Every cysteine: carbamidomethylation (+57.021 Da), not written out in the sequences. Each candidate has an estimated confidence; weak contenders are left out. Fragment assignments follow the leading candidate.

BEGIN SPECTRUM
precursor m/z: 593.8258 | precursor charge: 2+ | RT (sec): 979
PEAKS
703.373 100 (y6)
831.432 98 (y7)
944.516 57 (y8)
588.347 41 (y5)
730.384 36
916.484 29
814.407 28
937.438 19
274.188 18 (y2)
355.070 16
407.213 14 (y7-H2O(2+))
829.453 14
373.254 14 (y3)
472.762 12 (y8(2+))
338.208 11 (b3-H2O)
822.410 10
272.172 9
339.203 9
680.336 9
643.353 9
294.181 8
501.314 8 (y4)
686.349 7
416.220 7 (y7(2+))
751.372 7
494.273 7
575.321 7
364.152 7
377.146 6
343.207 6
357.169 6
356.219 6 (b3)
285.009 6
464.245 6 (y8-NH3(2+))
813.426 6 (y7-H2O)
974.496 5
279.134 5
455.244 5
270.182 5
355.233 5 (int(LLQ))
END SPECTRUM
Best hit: ELLQDSQVVR
Confidence: firm
Precursor error: +1.4 ppm; Protein match: Chaperone protein HtpG (htpG, Q1CZI7); Protein positions: 345-354; Protein's organism: Myxococcus xanthus; Neutral mass: 1185.637 Da

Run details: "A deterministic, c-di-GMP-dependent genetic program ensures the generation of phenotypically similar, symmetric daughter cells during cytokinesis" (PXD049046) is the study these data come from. Species of origin: Myxococcus xanthus. Experimental condition: material: cells; treatment: biotin 100 µM and cephalexin 35 µg/ml; time: 4 h; medium: 1% CTT liquid medium; extract: streptavidin enrichment of biotinylated proteins, on-bead tryptic digest. The proteins underwent trypsin digestion. Setup: Orbitrap Exploris 480, HCD.